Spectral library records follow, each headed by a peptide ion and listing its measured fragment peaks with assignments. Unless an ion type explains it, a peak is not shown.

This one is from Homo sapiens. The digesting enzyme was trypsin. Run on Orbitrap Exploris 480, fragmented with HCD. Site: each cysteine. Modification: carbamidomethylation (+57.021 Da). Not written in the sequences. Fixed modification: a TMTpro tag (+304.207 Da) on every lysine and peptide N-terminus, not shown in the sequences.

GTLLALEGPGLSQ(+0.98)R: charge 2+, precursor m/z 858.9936
  '158.092' '113' (y1-NH3)
  '175.119' '564' (y1)
  '212.102' '89' (int(GPG))
  '305.214' '368' (cleaved tag)
  '362.235' '128' (b1)
  '463.283' '265' (b2)
  '548.371' '103' (a3)
  '576.366' '307' (b3)
  '658.350' '114' (y6)
  '689.450' '354' (b4)
  '698.346' '148' (y7-NH3)
  '715.372' '999' (y7)
  '760.488' '379' (b5)
  '844.415' '152' (y8)
  '849.987' '121' (parent-H2O++)
  '873.570' '230' (b6)
  '957.499' '107' (y9)
  '1002.617' '250' (b7)
  '1028.534' '280' (y10)
  '1059.636' '143' (b8)
  '1141.623' '190' (y11)
  '1213.713' '65' (b10)
  '1254.700' '114' (y12)
  '1355.750' '74' (y13)
Confidence: 0.98